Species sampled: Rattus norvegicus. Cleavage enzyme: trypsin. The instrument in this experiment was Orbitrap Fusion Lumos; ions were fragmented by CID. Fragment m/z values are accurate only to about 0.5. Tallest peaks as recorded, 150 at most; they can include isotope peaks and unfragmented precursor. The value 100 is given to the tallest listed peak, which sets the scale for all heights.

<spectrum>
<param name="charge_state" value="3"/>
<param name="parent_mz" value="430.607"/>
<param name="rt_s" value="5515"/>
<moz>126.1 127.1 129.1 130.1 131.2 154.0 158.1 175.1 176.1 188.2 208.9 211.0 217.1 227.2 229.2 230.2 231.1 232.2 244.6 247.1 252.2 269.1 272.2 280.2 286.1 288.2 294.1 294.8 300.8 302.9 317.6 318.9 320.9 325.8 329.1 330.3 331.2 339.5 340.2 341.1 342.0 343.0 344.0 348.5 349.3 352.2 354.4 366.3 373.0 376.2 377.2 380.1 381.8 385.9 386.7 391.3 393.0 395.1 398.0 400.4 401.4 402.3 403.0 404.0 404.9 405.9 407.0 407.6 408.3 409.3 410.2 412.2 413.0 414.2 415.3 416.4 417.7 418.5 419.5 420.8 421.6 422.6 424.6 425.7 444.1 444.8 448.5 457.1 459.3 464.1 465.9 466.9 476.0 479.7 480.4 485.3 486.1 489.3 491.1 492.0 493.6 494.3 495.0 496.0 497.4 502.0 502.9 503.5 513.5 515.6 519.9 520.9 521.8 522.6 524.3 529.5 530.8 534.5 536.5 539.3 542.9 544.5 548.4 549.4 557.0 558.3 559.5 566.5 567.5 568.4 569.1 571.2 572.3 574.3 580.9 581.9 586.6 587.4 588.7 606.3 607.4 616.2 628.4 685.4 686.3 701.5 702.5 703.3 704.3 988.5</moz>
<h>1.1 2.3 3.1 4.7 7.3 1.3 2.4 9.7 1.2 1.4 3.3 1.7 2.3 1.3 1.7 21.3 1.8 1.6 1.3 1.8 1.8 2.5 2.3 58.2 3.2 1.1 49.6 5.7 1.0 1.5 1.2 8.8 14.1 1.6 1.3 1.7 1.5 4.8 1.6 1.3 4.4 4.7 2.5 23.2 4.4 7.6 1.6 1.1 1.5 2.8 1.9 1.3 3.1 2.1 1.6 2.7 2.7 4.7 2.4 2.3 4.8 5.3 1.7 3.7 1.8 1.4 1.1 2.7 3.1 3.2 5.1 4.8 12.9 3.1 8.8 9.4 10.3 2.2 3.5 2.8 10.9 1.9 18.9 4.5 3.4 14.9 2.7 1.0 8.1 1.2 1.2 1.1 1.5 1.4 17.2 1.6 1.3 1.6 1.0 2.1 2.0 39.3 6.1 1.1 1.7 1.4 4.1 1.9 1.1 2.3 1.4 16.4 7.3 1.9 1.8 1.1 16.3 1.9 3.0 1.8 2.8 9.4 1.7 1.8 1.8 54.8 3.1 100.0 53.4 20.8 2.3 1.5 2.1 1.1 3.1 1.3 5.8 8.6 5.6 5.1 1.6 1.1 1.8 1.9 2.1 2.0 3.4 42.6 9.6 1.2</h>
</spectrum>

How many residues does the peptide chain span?
7 residues.

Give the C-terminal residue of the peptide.
Arginine [R].

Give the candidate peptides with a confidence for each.
(+229.16)-K(+229.16)PFGVQR
Certainty: 0.99
Also possible: n/a

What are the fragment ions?
* 175.1 = y1
* 402.3 = y3
* 459.3 = y4
* 230.2 = y4(2+)
* 606.3 = y5
* 703.3 = y6
* 352.2 = y6(2+)
* 587.4 = b1
* 294.1 = b1(2+)
* 416.4 = b3(2+)
* 444.8 = b4(2+)
* 494.3 = b5(2+)
* 558.3 = b6(2+)
* 424.6 = p-H2O(3+)
* 607.4 = y5 iso1
* 704.3 = y6 iso1

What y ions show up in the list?
y1, y3, y4, y5 and y6.

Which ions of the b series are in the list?
b1, b3, b4, b5 and b6.